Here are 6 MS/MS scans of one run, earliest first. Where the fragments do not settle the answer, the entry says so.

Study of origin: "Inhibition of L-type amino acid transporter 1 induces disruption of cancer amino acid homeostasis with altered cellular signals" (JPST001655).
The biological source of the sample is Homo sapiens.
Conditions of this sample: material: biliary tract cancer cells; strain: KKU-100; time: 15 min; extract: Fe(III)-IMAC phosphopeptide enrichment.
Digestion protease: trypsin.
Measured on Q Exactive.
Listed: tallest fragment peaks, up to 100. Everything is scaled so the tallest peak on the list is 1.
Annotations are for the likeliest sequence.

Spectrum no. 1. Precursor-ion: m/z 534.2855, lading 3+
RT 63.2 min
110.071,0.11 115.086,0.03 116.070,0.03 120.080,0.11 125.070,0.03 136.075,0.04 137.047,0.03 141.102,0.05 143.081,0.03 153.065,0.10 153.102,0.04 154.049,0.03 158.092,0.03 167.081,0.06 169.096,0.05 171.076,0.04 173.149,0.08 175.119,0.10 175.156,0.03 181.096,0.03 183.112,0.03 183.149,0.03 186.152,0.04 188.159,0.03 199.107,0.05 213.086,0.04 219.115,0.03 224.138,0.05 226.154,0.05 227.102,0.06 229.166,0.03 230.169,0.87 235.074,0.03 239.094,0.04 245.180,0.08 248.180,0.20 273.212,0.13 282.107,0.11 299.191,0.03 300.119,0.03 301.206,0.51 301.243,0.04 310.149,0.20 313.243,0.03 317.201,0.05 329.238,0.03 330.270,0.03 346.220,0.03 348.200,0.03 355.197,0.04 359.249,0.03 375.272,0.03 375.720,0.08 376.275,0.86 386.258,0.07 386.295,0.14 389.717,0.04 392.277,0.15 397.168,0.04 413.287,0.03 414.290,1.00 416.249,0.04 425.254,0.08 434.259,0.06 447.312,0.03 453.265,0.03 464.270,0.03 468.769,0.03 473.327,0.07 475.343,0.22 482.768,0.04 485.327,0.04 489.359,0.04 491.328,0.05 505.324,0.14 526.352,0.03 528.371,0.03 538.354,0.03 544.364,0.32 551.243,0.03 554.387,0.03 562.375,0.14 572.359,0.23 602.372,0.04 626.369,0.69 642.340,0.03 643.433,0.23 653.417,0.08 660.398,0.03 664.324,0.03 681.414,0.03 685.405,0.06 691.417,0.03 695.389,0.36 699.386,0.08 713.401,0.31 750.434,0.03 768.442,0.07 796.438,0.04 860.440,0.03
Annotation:
| m/z | ion |
|---|---|
| 376.28 | y(1) +K(tmt) |
| 475.34 | y(2) +V |
| 642.34 | y(3) +S(ph) |
| 301.21 | b(1) +(tmt)-A |
| 414.29 | b(2) +L |
| 626.37 | b(4) +PD |
| 713.40 | b(5) +S |
| 860.44 | b(6) +M(ox) |
| 359.25 | y(1)-17 |
| 544.36 | y(3)-98 |
| 643.43 | y(4)-98 |
| 695.39 | b(5)-18 |
| 796.44 | b(6)-64 |
| 273.21 | a(1) |
| 386.30 | a(2) |
| 685.41 | a(5) |
| 213.09 | int PD |
| 235.07 | int SM(ox) |
| 282.11 | int PDS-18 |
| 300.12 | int PDS |
| 230.17 | cleaved tag |
Putative peptide: (tmt)-ALPDSM(ox)VS(ph)VK(tmt)
Match confidence: 0.99
Molecular formula: C61[13C]8H120N13[15N]2O23PS

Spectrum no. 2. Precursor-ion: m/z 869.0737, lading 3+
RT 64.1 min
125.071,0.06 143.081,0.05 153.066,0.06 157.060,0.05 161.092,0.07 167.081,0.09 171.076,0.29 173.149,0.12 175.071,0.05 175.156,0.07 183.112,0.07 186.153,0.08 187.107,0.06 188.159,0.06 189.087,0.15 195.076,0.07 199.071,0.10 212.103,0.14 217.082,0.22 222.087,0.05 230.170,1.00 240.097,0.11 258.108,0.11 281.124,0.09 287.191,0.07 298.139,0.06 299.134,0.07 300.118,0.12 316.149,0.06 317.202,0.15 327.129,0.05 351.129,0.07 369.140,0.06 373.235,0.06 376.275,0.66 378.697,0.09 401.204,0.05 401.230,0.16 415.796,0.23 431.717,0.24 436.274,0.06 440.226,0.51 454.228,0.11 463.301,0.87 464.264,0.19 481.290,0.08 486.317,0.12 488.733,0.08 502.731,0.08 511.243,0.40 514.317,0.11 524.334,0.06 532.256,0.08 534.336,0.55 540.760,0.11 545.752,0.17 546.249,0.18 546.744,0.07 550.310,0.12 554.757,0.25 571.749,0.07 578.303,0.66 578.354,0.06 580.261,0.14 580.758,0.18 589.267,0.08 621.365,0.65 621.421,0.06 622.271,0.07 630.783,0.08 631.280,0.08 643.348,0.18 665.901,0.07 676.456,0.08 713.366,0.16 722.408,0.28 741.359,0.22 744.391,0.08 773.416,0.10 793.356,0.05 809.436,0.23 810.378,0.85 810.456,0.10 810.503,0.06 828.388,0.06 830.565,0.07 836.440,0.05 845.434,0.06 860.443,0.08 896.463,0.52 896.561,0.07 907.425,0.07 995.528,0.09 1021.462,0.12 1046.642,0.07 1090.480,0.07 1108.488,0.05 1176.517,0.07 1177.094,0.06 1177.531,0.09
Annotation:
| m/z | ion |
|---|---|
| 376.28 | y(1) +K(tmt) |
| 463.30 | y(2) +S |
| 534.34 | y(3) +A |
| 621.37 | y(4) +S |
| 722.41 | y(5) +T |
| 809.44 | y(6) +S |
| 896.46 | y(7) +S |
| 995.53 | y(8) +V |
| 317.20 | b(1) +(tmt)-S |
| 464.26 | b(2) +F |
| 578.30 | b(3) +N |
| 741.36 | b(4) +Y |
| 440.23 | y(7)-17^2 |
| 810.38 | b(5)-98 |
| 907.43 | b(6)-98 |
| 1021.46 | b(7)-98 |
| 1108.49 | b(8)-98 |
| 436.27 | a(2) |
| 550.31 | a(3) |
Putative peptide: (tmt)-SFNYS(ph)PNSSTSEVSSTSASK(tmt)
Match confidence: 0.85
Molecular formula: C101[13C]8H172N25[15N]2O44P

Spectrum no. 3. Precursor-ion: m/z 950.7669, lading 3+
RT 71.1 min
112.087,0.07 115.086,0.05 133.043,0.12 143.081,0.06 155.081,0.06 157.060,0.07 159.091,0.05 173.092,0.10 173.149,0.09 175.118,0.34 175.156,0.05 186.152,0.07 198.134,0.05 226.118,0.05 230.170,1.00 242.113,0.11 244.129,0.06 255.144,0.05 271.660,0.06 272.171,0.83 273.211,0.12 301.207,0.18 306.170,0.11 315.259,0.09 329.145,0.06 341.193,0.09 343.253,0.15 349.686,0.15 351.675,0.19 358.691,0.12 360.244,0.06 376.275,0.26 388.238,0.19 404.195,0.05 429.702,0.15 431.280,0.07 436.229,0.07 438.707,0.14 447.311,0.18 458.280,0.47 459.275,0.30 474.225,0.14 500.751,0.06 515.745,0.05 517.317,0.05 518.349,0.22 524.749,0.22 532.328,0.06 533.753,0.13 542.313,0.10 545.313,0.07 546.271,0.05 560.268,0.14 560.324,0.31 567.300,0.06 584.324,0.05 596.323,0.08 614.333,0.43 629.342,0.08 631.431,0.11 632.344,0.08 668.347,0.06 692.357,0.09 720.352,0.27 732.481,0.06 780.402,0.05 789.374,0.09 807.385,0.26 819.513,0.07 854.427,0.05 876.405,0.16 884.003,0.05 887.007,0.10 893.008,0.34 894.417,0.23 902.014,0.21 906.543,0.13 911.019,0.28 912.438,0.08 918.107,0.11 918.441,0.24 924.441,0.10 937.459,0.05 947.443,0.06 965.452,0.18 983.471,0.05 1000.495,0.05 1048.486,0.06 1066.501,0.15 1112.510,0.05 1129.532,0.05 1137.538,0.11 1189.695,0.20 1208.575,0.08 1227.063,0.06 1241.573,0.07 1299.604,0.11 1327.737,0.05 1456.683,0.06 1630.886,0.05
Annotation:
| m/z | ion |
|---|---|
| 175.12 | y(1) +R |
| 272.17 | y(2) +P |
| 301.21 | b(1) +(tmt)-A |
| 388.24 | b(2) +S |
| 459.28 | b(3) +A |
| 560.32 | b(4) +T |
| 720.35 | b(5) +C(cam) |
| 807.39 | b(6) +S |
| 894.42 | b(7) +S |
| 965.45 | b(8) +A |
| 1066.50 | b(9) +T |
| 1137.54 | b(10) +A |
| 1208.58 | b(11) +A |
| 255.14 | y(2)-17 |
| 341.19 | y(3)-98 |
| 584.32 | y(5)-98 |
| 436.23 | y(7)-98^2 |
| 1000.50 | y(8)-98 |
| 500.75 | y(8)-98^2 |
| 1129.53 | y(9)-98 |
| 542.31 | b(4)-18 |
| 789.37 | b(6)-18 |
| 876.41 | b(7)-18 |
| 947.44 | b(8)-18 |
| 1048.49 | b(9)-18 |
| 273.21 | a(1) |
| 360.24 | a(2) |
| 431.28 | a(3) |
| 532.33 | a(4) |
| 692.36 | a(5) |
| 937.46 | a(8) |
| 918.11 | parent-98^3 |
| 226.12 | int ATA-18 |
| 244.13 | int ATA |
| 112.09 | imm(R-17) |
| 133.04 | imm(C(cam)) |
| 159.09 | imm(W) |
| 230.17 | cleaved tag |
| 918.44 | parent-98^3 13C |
Putative peptide: (tmt)-ASATC(cam)SSATAAASSGLEEWTSRS(ph)PR
Match confidence: 0.98
Molecular formula: C110[13C]4H186N34[15N]O46PS

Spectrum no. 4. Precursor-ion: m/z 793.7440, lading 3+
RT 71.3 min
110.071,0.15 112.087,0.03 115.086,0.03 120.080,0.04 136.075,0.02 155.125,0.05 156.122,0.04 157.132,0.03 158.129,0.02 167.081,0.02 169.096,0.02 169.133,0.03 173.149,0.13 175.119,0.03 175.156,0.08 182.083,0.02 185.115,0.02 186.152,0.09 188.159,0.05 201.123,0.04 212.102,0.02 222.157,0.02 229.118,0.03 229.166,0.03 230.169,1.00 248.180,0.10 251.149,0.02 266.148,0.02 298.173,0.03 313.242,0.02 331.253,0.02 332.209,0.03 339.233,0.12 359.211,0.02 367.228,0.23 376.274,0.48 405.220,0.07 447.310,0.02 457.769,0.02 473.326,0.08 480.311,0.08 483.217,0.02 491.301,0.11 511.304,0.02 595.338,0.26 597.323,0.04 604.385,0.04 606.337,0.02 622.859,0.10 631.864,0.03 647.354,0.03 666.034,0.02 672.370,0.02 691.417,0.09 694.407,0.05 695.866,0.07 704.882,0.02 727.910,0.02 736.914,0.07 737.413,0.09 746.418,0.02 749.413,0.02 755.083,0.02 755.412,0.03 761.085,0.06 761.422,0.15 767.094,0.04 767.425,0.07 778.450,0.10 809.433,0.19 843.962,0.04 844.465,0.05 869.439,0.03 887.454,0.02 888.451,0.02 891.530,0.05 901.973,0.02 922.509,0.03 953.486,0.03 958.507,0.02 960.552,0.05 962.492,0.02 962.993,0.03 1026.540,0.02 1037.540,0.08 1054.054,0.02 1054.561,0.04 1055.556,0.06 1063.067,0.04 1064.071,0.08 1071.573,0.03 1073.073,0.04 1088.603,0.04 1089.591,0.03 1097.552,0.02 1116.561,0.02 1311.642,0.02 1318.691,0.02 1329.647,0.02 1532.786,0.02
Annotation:
| m/z | ion |
|---|---|
| 376.27 | y(1) +K(tmt) |
| 491.30 | y(2) +D |
| 604.39 | y(3) +I |
| 691.42 | y(4) +S |
| 778.45 | y(5) +S |
| 891.53 | y(6) +L |
| 367.23 | b(1) +(tmt)-H |
| 480.31 | b(2) +L |
| 595.34 | b(3) +D |
| 298.17 | b(3)^2 |
| 694.41 | b(4) +V |
| 809.43 | b(5) +D |
| 405.22 | b(5)^2 |
| 922.51 | b(6) +L |
| 1037.54 | b(7) +D |
| 597.32 | b(8)^2 +R |
| 761.42 | y(5)-17 |
| 960.55 | y(7)-98 |
| 1088.60 | y(8)-98 |
| 622.86 | y(9)-98^2 |
| 736.91 | y(11)-98^2 |
| 843.96 | y(13)-98^2 |
| 695.87 | b(10)-98^2 |
| 953.49 | b(15)-98^2 |
| 339.23 | a(1) |
| 761.09 | parent-98^3 |
| 201.12 | int LS |
| 229.12 | int LD |
| 110.07 | imm(H) |
| 112.09 | imm(R-17) |
| 230.17 | cleaved tag |
| 737.41 | y(11)-98^2 13C |
| 844.47 | y(13)-98^2 13C |
Putative peptide: (tmt)-HLDVDLDRQS(ph)LSSIDK(tmt)
Match confidence: 0.90
Molecular formula: C93[13C]8H170N25[15N]2O36P

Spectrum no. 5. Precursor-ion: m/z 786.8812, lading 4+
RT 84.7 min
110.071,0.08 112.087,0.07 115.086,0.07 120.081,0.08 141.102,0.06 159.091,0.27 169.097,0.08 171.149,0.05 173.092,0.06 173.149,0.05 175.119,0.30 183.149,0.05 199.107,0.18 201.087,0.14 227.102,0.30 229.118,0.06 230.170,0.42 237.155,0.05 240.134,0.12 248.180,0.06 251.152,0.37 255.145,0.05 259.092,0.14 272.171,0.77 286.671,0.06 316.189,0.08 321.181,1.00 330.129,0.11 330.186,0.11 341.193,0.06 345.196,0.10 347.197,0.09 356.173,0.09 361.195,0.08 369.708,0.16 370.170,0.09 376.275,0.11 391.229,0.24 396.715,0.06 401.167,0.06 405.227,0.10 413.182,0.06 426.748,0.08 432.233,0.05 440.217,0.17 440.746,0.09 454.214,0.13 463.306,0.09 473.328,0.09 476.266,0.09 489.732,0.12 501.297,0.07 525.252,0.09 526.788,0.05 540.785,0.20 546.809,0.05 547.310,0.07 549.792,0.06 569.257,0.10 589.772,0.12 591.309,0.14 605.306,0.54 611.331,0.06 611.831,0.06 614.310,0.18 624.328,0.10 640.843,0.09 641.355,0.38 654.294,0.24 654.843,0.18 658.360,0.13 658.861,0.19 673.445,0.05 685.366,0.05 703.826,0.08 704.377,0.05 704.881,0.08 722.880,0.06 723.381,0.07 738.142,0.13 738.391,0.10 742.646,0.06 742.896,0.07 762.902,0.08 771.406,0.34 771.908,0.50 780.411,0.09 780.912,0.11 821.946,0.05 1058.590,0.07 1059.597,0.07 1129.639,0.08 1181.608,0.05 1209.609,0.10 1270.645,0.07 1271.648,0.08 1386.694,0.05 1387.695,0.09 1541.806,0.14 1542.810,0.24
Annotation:
| m/z | ion |
|---|---|
| 175.12 | y(1) +R |
| 272.17 | y(2) +P |
| 614.31 | y(8)^2 |
| 345.20 | b(1) +(tmt)-D |
| 501.30 | b(2) +R |
| 251.15 | b(2)^2 |
| 286.67 | b(3)^2 +A |
| 370.17 | b(4)^2 +S(ph) |
| 454.21 | b(6)^2 +PA |
| 489.73 | b(7)^2 +A |
| 525.25 | b(8)^2 +A |
| 589.77 | b(9)^2 +E |
| 654.29 | b(10)^2 +E |
| 703.83 | b(11)^2 +V |
| 255.15 | y(2)-17 |
| 341.19 | y(3)-98 |
| 1058.59 | y(7)-98 |
| 1129.64 | y(8)-98 |
| 658.36 | y(9)-98^2 |
| 722.88 | y(10)-98^2 |
| 1541.81 | y(11)-98 |
| 771.41 | y(11)-98^2 |
| 641.36 | b(4)-98 |
| 321.18 | b(4)-98^2 |
| 369.71 | b(5)-98^2 |
| 405.23 | b(6)-98^2 |
| 440.75 | b(7)-98^2 |
| 476.27 | b(8)-98^2 |
| 540.79 | b(9)-98^2 |
| 1209.61 | b(10)-98 |
| 605.31 | b(10)-98^2 |
| 654.84 | b(11)-98^2 |
| 704.38 | b(12)-98^2 |
| 141.10 | int PA-28 |
| 169.10 | int PA |
| 173.09 | int AE-28 |
| 199.11 | int PE-28 |
| 201.09 | int AE |
| 227.10 | int PE |
| 229.12 | int EV |
| 240.13 | int PAA |
| 259.09 | int EE |
| 330.13 | int AEE |
| 401.17 | int AAEE |
| 413.18 | int PEW |
| 440.22 | int PAAAE |
| 569.26 | int PAAAEE |
| 112.09 | imm(R-17) |
| 159.09 | imm(W) |
| 230.17 | cleaved tag |
| 658.86 | y(9)-98^2 13C |
| 704.88 | b(12)-98^2 13C |
| 723.38 | y(10)-98^2 13C |
| 771.91 | y(11)-98^2 13C |
| 1059.60 | y(7)-98 13C |
| 1542.81 | y(11)-98 13C |
Putative peptide: (tmt)-DRAS(ph)PAAAEEVVPEWASC(cam)LK(tmt)S(ph)PR
Match confidence: 0.95
Molecular formula: C124[13C]8H214N34[15N]2O46P2S

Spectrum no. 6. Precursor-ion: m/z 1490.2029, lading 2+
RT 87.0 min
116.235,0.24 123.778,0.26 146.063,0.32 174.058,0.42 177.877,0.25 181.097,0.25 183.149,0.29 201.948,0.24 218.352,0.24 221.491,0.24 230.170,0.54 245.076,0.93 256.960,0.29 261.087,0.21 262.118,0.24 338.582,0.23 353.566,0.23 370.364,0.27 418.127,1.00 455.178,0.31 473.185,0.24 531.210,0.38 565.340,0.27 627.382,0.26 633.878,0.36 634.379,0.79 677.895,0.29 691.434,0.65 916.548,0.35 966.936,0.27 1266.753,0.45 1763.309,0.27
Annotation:
| m/z | ion |
|---|---|
| 691.43 | y(4) |
| 916.55 | y(6) +PQ |
| 1266.75 | y(9) +PPR |
| 174.06 | b(1) +(ac)-M |
| 418.13 | b(3) +ED |
| 531.21 | b(4) +L |
| 146.06 | a(1) |
| 473.19 | int EDLD |
| 230.17 | cleaved tag |
Putative peptide: (ac)-MEDLDQSPLVSSSDS(ph)PPRPQPAFK(tmt)
Match confidence: 0.70
Other possibilities: (ac)-MEDLDQS(ph)PLVSSSDSPPRPQPAFK(tmt) [0.05]; (ac)-MEDLDQSPLVSSS(ph)DSPPRPQPAFK(tmt) [0.05]
Same sequence; the site is what is uncertain.